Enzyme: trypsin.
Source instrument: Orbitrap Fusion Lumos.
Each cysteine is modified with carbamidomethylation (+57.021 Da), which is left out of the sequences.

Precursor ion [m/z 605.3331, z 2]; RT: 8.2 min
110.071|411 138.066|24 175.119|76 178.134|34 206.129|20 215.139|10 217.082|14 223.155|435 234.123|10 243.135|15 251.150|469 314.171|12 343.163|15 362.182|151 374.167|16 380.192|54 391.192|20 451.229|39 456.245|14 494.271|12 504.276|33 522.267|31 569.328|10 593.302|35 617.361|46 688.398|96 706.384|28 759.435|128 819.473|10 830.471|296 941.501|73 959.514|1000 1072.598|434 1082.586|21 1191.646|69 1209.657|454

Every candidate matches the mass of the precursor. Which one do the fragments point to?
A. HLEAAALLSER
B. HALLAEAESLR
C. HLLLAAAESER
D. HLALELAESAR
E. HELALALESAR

A (HLEAAALLSER). Counting the matched b and y ions gives 16 for A, 4 for B, 6 for C, 4 for D and 6 for E.

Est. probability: 99%
Peak annotations: 959.51: y9, 251.15: b2, 1209.66: prec, 223.16: a2, 1072.60: y10, 110.07: imm H, 830.47: y8, 362.18: b3-18, 759.44: y7, 688.40: y6, 175.12: y1, 941.50: y9-18, 380.19: b3, 617.36: y5, 451.23: b4, 593.30: b6, 504.28: y4, 522.27: b5, 706.38: b7, 391.19: y3, 374.17: y3-17, 343.16: int(EAAA), 243.14: int(LE), 217.08: int(SE), 314.17: int(LEA), 494.27: a5, 819.47: b8, 215.14: int(LE-28)